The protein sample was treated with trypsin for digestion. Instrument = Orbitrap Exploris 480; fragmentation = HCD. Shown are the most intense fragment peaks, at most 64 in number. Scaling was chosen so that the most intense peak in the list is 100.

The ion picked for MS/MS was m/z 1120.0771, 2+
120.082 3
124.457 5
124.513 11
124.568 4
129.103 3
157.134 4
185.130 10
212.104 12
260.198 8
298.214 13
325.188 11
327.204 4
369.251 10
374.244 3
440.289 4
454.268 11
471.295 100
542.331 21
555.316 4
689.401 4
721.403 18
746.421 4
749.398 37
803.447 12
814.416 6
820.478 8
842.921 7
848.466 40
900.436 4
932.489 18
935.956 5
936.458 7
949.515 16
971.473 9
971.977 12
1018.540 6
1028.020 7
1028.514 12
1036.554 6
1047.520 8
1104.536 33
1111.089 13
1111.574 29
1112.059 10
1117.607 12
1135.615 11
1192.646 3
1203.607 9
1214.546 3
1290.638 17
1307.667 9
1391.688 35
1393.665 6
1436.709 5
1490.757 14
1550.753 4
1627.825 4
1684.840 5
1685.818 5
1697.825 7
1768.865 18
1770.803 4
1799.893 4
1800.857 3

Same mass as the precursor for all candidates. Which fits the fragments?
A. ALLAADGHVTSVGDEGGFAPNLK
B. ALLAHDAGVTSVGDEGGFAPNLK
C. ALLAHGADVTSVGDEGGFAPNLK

A, peptide ALLAADGHVTSVGDEGGFAPNLK. Match counts for b and y ions: 38 for A, 31 for B and 31 for C.

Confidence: almost certain, 99%
Assignments: imm. F (120.082), y1-H2O (129.103), a2 (157.134), b2 (185.130), internal PN (212.104), y2 (260.198), b3 (298.214), internal PNL (325.188), b4 (369.251), y3 (374.244), b5 (440.289), y4-NH3 (454.268), y4 (471.295), y5 (542.331), b6 (555.316), y6 (689.401), a8 (721.403), y7 (746.421), b8 (749.398), y8 (803.447), y16^2 (814.416), y17^2 (842.921), b9 (848.466), y18^2 (900.436), y9 (932.489), y19^2 (935.956), y19^2 M+1 (936.458), b10 (949.515), y20^2 (971.473), y20^2 M+1 (971.977), b11-H2O (1018.540), y21^2 (1028.020), y21^2 M+1 (1028.514), b11 (1036.554), y10 (1047.520), y11 (1104.536), precursor-NH3^2 (1111.574), b12-H2O (1117.607), b12 (1135.615), b13 (1192.646), y12 (1203.607), y13 (1290.638), b14 (1307.667), y14 (1391.688), b15 (1436.709), y15 (1490.757), b17 (1550.753), y16 (1627.825), y17 (1684.840), b18 (1697.825), b19 (1768.865)